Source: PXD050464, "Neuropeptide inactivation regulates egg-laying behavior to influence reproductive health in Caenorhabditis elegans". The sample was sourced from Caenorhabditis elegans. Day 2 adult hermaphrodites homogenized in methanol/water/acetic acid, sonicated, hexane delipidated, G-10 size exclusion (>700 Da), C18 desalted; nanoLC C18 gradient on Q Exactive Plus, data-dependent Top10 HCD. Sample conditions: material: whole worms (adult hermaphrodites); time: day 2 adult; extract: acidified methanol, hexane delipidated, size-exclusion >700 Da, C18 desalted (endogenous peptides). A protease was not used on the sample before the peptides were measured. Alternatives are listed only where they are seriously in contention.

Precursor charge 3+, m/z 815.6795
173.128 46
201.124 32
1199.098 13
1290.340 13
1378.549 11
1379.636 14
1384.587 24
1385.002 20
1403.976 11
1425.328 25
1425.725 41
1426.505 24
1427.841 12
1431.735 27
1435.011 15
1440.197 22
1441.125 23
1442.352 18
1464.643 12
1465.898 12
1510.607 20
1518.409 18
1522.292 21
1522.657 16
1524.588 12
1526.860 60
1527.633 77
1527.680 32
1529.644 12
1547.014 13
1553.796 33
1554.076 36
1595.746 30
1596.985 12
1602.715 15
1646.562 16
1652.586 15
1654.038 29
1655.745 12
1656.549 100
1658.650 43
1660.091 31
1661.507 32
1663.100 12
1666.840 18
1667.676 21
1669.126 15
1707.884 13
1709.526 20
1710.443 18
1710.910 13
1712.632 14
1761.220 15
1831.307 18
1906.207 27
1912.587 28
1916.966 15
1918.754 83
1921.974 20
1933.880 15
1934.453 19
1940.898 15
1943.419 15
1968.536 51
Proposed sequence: TVLDGDMGEPTEDQEDTNDHAR [60%]
Measured neutral mass: 2444.017 Da
Labelled peaks:
y13	1527.63
b2	201.12
y13-NH3	1510.61
a2	173.13